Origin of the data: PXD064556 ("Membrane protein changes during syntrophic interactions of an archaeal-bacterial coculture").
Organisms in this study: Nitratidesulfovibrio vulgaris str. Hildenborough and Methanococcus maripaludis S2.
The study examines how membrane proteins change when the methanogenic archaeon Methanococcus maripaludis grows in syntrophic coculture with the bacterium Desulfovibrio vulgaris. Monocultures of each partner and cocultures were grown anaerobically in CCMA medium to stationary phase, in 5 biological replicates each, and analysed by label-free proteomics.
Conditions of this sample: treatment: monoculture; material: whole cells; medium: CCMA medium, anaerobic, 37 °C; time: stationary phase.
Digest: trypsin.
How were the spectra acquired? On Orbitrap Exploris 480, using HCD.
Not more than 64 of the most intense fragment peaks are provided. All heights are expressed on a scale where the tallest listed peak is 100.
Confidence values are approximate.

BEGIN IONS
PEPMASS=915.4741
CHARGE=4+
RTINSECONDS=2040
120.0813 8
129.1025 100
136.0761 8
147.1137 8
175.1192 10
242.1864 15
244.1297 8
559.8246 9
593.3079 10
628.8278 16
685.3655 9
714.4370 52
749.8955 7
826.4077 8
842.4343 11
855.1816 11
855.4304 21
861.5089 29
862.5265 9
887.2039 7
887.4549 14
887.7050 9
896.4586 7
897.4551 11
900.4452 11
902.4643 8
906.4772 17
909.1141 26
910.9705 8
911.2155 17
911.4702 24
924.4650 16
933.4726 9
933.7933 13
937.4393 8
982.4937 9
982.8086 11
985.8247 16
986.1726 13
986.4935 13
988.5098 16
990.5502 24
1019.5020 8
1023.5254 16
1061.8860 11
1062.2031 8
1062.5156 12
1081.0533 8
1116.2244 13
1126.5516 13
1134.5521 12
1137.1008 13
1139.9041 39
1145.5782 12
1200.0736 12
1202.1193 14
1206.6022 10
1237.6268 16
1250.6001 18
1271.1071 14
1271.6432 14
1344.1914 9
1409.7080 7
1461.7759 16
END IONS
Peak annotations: 120.0813 (imm(F)), 136.0761 (imm(Y)), 175.1192 (y1), 242.1864 (b2), 559.8246 (y9 2+), 593.3079 (b10 2+), 628.8278 (b11 2+), 685.3655 (b12 2+), 714.4370 (y6), 749.8955 (b13 2+), 842.4343 (b15 2+), 855.1816 (y29 4+), 855.4304 (y29 4+ isotope), 861.5089 (y7), 887.2039 (y30 4+), 887.4549 (y30 4+ isotope), 887.7050 (y30 4+ 2nd isotope), 896.4586 (y23 3+), 906.4772 (b16 2+), 910.9705 (parent-H2O 4+), 911.2155 (parent-NH3 4+), 911.4702 (parent-NH3 4+ isotope), 924.4650 (y15 2+), 933.4726 (b24 3+), 982.4937 (b25 3+), 985.8247 (y25 3+), 988.5098 (y16 2+), 990.5502 (y8), 1023.5254 (y26 3+), 1061.8860 (y27 3+), 1081.0533 (y18 2+), 1116.2244 (y28 3+), 1139.9041 (y29 3+), 1145.5782 (y19 2+), 1202.1193 (y20 2+), 1206.6022 (b21 2+), 1237.6268 (y21 2+), 1271.1071 (b22 2+), 1344.1914 (y23 2+), 1409.7080 (y24 2+)
Possible identities:
1. LKAYDLHMNVALENAKIENDEEKEFPMLVVR, very strong, 99%
Intensity explained: 61%
Cleavages seen: 20 of 30
Taxon: Methanococcus maripaludis
Neutral mass: 3657.867 Da
Residues the ladder does not order: N9-V10, N14-A15, I17-E21, P26-V30